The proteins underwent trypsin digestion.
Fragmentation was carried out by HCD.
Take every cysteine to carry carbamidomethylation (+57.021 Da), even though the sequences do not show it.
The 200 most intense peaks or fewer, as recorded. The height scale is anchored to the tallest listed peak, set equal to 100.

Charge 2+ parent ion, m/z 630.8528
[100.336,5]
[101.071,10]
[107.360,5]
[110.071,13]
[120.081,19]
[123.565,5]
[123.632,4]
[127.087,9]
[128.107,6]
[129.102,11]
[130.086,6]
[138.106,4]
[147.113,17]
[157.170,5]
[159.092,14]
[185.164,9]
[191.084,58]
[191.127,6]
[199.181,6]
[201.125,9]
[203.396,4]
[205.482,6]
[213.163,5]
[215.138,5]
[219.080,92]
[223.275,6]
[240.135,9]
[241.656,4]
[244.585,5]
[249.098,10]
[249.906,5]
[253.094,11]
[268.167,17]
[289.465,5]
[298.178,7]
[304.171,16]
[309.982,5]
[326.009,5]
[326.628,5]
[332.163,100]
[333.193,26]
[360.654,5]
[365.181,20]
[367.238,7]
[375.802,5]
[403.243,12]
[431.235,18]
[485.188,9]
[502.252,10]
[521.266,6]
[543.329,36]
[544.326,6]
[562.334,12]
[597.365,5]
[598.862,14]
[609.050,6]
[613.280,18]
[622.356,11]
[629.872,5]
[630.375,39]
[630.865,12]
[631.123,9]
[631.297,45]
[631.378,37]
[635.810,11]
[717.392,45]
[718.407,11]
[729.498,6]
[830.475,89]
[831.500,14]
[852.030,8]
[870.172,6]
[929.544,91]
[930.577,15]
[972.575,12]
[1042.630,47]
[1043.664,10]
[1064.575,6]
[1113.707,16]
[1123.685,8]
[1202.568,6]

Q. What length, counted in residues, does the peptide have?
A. Peptide length = 11 residues.

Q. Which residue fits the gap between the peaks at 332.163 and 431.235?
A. The gap amounts to 99.072; the matching residue is valine (V) at residue mass 99.068.

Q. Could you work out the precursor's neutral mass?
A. First m/z − 1.00728, then × 2: 1259.691 Da.

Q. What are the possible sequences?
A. M[+15.9949]ALVLSSPLWK [very high]

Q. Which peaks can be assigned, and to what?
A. 129.102 is y1-H2O | 130.086 is y1-NH3 | 147.113 is y1 | 159.092 is W immonium | 191.084 is a2 | 201.125 is internal LS | 219.080 is b2 | 268.167 is b3-CH4SO | 298.178 is internal SPL | 304.171 is a3 | 332.163 is b3 | 333.193 is y2 | 431.235 is b4 | 543.329 is y4 | 717.392 is y6 | 830.475 is y7 | 929.544 is y8 | 1042.630 is y9